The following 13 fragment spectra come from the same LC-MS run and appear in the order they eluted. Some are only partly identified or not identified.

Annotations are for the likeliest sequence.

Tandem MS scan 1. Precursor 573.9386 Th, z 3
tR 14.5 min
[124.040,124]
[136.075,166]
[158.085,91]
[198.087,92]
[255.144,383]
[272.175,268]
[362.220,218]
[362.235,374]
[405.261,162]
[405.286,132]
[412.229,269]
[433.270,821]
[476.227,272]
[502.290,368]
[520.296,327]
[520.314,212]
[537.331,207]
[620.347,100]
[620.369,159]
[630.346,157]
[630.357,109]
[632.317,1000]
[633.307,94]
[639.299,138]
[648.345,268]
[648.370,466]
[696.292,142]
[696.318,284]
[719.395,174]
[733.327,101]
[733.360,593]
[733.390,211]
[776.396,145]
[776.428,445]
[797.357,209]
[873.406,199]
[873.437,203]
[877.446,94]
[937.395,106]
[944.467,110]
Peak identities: 272.18 = y2+ +PR; 476.23 = y4+ +GM(+15.99); 639.30 = y5+ +Y; 696.32 = y6+ +G; 797.36 = y7+ +T; 362.24 = b1+ +(+304.21)-G; 433.27 = b2+ +A; 520.30 = b3+ +S; 648.37 = b4+ +Q; 719.40 = b5+ +A; 776.43 = b6+ +G; 255.14 = y2-NH3+; 412.23 = y4-CH4SO+; 632.32 = y6-CH4SO+; 733.36 = y7-CH4SO+; 502.29 = b3-H2O+; 630.35 = b4-H2O+; 620.37 = a4+; 136.08 = imm. Y
Top hit: (+304.21)-GASQAGM(+15.99)TGYGM(+15.99)PR - 99%

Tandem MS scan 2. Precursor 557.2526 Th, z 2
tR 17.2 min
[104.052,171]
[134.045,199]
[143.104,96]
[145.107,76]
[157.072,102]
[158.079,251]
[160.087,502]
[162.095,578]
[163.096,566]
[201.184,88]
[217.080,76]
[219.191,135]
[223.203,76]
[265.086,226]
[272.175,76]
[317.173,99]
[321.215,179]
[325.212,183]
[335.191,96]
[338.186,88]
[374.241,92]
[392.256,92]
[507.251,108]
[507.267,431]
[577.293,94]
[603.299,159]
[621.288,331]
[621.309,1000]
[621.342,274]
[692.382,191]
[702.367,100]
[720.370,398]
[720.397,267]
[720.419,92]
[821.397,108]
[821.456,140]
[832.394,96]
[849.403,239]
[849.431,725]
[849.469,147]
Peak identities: no assignments
Top hit: no peptide assigned

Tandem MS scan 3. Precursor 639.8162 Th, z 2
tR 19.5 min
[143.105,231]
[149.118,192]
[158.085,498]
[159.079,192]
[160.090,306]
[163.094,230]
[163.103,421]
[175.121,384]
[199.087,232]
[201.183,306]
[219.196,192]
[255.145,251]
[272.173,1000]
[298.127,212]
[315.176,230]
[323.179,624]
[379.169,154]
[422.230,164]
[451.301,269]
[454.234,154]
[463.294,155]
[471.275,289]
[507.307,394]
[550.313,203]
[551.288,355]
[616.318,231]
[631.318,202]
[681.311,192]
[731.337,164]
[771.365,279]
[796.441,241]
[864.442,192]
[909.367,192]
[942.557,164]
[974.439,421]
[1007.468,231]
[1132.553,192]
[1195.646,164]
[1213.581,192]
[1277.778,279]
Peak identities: 175.12 = y1+ +R; 272.17 = y2+ +P; 616.32 = y5+ +GTW; 731.34 = y6+ +D; 1007.47 = b6+; 255.15 = y2-NH3+; 631.32 = prec-NH3++
Top hit: (+304.21)-NEDGTWPR - 65%

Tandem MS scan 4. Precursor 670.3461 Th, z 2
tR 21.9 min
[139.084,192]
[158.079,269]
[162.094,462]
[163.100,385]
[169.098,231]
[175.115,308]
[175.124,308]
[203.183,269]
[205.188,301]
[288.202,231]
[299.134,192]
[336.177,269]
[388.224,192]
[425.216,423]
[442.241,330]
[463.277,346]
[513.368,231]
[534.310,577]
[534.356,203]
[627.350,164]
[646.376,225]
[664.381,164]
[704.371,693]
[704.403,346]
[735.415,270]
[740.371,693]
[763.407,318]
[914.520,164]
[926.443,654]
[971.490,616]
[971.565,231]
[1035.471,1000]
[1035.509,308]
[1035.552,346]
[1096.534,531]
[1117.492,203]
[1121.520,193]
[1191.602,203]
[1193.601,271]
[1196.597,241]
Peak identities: no assignments
Top hit: none found

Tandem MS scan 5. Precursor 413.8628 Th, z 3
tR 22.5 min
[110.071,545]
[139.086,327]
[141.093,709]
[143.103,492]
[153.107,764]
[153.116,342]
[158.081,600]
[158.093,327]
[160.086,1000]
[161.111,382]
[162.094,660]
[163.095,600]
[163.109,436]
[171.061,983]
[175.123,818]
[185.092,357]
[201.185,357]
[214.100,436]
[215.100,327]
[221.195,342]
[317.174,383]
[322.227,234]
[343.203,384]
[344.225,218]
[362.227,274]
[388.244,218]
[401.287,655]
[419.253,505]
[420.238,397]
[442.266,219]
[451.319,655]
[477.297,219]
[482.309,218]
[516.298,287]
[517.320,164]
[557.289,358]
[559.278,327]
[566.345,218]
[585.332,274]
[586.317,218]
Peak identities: no assignments
Top hit: unknown

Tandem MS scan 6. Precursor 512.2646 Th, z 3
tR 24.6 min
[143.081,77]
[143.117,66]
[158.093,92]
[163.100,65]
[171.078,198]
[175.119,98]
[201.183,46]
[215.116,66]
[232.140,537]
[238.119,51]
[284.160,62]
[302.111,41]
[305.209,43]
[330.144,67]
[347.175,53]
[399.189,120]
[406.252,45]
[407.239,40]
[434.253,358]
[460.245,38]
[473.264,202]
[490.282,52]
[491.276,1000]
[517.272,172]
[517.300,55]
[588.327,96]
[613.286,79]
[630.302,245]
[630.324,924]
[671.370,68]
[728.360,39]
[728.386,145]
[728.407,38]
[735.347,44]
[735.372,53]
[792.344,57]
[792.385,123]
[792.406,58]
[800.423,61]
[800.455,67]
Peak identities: 800.46 = y4+; 434.25 = b1+ +(+304.21)-E; 491.28 = b2+ +G; 735.35 = b4+ +ED; 473.26 = b2-H2O+; 406.25 = a1+
Top hit: (+304.21)-EGEDGYEK(+304.21) - 30%

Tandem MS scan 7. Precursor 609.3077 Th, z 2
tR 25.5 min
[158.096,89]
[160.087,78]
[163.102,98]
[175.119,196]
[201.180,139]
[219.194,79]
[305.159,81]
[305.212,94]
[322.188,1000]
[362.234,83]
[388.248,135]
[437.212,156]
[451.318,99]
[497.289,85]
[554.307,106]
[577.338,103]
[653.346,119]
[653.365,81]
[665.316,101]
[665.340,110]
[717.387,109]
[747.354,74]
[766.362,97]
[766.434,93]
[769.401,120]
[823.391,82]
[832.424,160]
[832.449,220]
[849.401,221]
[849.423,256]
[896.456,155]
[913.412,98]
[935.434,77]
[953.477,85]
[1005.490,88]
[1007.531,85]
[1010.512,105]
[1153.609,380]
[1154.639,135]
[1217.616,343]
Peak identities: no assignments
Top hit: no peptide assigned

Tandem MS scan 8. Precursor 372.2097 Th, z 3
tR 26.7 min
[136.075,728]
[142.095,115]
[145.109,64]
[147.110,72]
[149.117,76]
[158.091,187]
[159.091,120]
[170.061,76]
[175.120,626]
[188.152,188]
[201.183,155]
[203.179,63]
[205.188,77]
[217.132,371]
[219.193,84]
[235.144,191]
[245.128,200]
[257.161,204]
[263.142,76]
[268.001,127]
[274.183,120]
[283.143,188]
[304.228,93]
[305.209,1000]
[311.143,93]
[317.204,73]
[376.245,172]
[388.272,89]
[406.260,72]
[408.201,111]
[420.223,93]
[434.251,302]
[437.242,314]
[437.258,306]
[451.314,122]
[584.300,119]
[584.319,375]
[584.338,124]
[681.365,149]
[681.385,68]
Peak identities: 175.12 = y1+ +R; 584.32 = y6+; 681.37 = y7+ +P; 434.25 = b1+ +(+304.21)-E; 158.09 = y1-NH3+; 406.26 = a1+
Top hit: (+304.21)-EPGGPTPR - 40%

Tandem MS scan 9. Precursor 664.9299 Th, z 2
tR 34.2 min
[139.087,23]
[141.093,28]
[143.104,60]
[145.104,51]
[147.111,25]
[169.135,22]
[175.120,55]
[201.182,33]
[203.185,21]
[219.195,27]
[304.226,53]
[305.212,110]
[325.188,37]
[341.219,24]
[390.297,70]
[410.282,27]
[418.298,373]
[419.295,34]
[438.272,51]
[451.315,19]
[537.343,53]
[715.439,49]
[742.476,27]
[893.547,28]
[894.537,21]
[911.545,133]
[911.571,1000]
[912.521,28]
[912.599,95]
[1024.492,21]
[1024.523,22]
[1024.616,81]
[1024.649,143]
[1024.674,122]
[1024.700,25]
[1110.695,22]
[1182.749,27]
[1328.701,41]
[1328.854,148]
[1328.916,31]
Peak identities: 175.12 = y1+ +R; 715.44 = y7+; 911.57 = y9+ +PV; 418.30 = b1+ +(+304.21)-I; 742.48 = b5+; 893.55 = y9-H2O+; 894.54 = y9-NH3+; 390.30 = a1+; 1328.85 = prec+; 325.19 = internal PVAG; 341.22 = internal VAGI; 438.27 = internal PVAGI; 537.34 = internal PVAGIV; 305.21 = intact tag
Top hit: (+304.21)-IPVAGIVVTR - 55%

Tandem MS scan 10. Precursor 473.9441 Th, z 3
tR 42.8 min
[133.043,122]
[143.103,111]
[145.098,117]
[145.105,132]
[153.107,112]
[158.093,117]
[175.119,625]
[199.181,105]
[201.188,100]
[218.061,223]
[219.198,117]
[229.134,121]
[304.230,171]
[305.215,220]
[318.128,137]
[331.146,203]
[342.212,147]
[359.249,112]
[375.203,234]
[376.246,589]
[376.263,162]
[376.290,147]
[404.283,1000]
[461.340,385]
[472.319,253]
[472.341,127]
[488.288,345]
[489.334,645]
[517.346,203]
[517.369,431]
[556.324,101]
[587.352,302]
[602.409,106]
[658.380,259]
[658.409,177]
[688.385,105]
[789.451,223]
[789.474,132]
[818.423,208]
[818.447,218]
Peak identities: 175.12 = y1+ +R; 375.20 = y3+ +EA; 488.29 = y4+ +L; 658.38 = y6+ +GL; 404.28 = b1+ +(+304.21)-V; 158.09 = y1-NH3+; 229.13 = y2-NH3+; 376.29 = a1+; 305.22 = intact tag
Top hit: (+304.21)-VSPSSGLLEAR - 40%

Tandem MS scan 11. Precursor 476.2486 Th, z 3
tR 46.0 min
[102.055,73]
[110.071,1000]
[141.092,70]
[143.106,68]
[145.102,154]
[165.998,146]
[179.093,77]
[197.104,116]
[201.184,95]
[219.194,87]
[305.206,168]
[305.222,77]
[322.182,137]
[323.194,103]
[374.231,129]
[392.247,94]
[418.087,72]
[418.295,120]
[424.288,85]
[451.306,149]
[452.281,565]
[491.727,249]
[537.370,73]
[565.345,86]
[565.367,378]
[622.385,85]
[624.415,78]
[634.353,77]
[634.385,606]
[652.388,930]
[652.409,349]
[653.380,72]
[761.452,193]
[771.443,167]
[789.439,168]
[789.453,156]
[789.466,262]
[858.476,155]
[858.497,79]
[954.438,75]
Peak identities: no assignments
Top hit: none found

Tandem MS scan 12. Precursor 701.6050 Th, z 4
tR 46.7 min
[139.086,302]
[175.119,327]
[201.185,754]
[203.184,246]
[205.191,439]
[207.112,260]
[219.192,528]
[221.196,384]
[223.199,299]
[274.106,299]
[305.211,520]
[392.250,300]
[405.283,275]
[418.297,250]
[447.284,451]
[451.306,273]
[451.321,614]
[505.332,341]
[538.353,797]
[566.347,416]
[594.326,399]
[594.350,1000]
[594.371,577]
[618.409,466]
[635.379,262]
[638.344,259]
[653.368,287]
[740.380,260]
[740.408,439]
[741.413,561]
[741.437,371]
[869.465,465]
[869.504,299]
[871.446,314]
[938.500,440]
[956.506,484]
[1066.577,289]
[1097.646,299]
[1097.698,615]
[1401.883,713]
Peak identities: no assignments
Top hit: no confident match

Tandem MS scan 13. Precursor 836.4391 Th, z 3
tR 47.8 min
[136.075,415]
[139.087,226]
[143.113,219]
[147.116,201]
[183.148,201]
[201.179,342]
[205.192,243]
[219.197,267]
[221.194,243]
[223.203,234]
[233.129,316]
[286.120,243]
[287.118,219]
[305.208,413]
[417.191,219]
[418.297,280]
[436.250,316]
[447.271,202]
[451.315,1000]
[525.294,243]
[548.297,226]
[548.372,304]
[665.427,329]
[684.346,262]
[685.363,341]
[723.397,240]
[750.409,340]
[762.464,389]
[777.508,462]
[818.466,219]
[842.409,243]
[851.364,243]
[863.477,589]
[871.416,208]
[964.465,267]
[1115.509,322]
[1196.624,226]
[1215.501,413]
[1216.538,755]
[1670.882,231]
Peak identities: no assignments
Top hit: no confident match

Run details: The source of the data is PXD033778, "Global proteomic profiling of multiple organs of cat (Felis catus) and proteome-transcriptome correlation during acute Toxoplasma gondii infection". Organism of origin: Felis catus. Digestion enzyme: trypsin. The instrument was TripleTOF 5600.